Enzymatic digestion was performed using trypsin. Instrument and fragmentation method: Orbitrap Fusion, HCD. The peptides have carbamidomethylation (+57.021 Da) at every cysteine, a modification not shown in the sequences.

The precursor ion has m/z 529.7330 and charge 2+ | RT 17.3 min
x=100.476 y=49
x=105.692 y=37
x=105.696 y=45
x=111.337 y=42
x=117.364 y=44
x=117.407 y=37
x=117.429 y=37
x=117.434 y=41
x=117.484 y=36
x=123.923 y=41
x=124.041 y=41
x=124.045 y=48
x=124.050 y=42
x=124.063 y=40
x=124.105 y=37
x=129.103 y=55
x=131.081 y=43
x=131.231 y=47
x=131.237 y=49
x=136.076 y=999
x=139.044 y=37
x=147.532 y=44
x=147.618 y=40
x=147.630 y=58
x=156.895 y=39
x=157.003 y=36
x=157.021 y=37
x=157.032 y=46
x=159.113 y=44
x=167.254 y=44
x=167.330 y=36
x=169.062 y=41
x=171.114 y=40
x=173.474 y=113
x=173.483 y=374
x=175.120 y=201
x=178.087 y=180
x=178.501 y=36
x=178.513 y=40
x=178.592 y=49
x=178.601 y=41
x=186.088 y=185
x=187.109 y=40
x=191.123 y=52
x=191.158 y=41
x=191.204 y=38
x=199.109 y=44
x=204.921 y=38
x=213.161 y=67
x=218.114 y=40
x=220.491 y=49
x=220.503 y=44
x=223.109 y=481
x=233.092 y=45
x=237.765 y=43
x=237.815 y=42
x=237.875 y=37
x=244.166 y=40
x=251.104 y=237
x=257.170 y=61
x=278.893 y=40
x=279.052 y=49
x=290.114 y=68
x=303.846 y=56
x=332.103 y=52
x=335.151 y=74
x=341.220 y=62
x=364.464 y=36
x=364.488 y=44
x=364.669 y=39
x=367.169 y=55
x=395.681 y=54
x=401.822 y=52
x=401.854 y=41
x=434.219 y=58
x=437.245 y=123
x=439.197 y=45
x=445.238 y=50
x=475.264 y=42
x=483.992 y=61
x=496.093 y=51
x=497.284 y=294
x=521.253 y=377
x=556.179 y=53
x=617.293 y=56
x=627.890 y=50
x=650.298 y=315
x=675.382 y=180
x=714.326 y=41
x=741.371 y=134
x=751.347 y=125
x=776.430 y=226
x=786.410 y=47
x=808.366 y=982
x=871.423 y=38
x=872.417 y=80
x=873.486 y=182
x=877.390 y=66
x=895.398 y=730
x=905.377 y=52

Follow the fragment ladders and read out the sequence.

Precursor record: m/z 529.7330 | charge 2+ | neutral mass 1057.451 Da.

y ions: C-terminus first, starting mass water plus a proton (19.018):
y1 175.120: +156.102 = R
y2 335.151: +160.031 = C(+57.02)
y3 434.219: +99.068 = V
y4 521.253: +87.034 = S
y5 650.298: +129.045 = E
y6 751.347: +101.049 = T
y7 808.366: +57.019 = G
y8 895.398: +87.032 = S
Delta mass, final y ion to intact peptide (MH+): 163.06 = Y

The matched peptide reads YSGTESVCR and has a calculated mass of 1057.450 Da.

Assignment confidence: 0.99
Peak assignments: 136.076 imm. Y, 175.120 y1+, 223.109 a2+, 233.092 b2-H2O+, 251.104 b2+, 290.114 b3-H2O+, 335.151 y2+, 367.169 y6-H2O++, 395.681 y7-H2O++, 434.219 y3+, 439.197 y8-H2O++, 521.253 y4+, 650.298 y5+, 751.347 y6+, 808.366 y7+, 877.390 y8-H2O+, 895.398 y8+
Probable co-eluting peptide: SVPTTVTAQR, charge 2, m/z 530.29; its peaks: 187.109 b2+, 475.264 y4+, 675.382 y6+, 776.430 y7+, 873.486 y8+